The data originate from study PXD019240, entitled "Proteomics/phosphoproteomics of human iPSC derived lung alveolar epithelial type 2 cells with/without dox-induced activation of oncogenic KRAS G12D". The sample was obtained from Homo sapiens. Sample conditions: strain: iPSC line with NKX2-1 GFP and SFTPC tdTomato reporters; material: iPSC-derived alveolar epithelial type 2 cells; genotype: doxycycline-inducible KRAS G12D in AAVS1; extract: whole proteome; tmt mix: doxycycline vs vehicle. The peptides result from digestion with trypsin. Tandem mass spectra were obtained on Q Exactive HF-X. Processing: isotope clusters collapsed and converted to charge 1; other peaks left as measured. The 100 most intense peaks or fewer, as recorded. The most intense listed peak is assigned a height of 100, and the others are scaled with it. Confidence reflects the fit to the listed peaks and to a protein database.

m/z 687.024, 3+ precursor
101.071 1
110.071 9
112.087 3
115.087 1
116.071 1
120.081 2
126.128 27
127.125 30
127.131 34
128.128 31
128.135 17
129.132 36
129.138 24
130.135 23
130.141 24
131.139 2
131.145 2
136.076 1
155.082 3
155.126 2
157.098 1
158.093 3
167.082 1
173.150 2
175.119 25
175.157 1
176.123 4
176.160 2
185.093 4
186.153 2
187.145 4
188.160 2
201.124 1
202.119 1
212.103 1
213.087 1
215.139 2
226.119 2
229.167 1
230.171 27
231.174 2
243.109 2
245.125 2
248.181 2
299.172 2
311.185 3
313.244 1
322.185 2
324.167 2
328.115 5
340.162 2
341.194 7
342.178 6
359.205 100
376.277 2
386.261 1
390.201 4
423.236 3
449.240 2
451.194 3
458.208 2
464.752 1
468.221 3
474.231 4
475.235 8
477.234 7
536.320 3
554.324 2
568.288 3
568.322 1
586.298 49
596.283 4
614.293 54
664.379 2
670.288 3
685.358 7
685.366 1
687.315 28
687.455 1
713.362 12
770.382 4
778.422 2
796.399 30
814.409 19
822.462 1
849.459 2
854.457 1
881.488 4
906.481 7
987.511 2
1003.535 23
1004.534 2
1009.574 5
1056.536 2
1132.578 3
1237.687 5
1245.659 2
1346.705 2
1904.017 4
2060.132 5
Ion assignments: y1 at 175.119, y2 at 322.185, y3 at 423.236, y4 at 536.320, y5 at 664.379, y6 at 778.422, y7 at 849.459, y8 at 906.481, y9 at 1003.535, y10 at 1132.578, y11 at 1245.659, y12 at 1346.705, b1 at 390.201, b2 at 477.234, b3 at 614.293, b4 at 713.362, b5 at 814.409, b7 at 1056.536, y1-NH3 at 158.093, b3-H2O at 596.283, b5-H2O at 796.399, b8-H2O^2 at 568.288, a2 at 449.240, a3 at 586.298, a4 at 685.366, int. PG at 155.082, int. TL-CO at 187.145, int. VT at 201.124, int. TL at 215.139, int. PGA at 226.119, int. NQ at 243.109, int. SHV at 324.167, int. PGAN at 340.162, int. PGANQ at 468.221, Q immonium at 101.071, H immonium at 110.071, R-NH3 immonium at 112.087, F immonium at 120.081, whole tag at 230.171, tag reporter at 126.128, tag reporter at 127.125, tag reporter at 127.131, tag reporter at 128.128, tag reporter at 128.135, tag reporter at 129.132, tag reporter at 129.138, tag reporter at 130.135, tag reporter at 130.141, tag reporter at 131.139, tag reporter at 131.145, y1 isotope at 176.123, whole tag isotope at 231.174, y9 isotope at 1004.534
First choice: (tmt)-C(cam)SHVTLEPGANQITFR
Estimated probability: 99%
Modified residues: a TMT 6/10/11-plex tag on the N-terminus and carbamidomethylation on C1 | Share of listed intensity explained: 70% | Bond coverage: 15 of 15 | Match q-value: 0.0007 | Source protein: Trafficking protein particle complex subunit 10 (TRAPPC10, P48553) | Position in protein: 729-744 | Protein's organism: Homo sapiens | Measured neutral mass: 2058.050 Da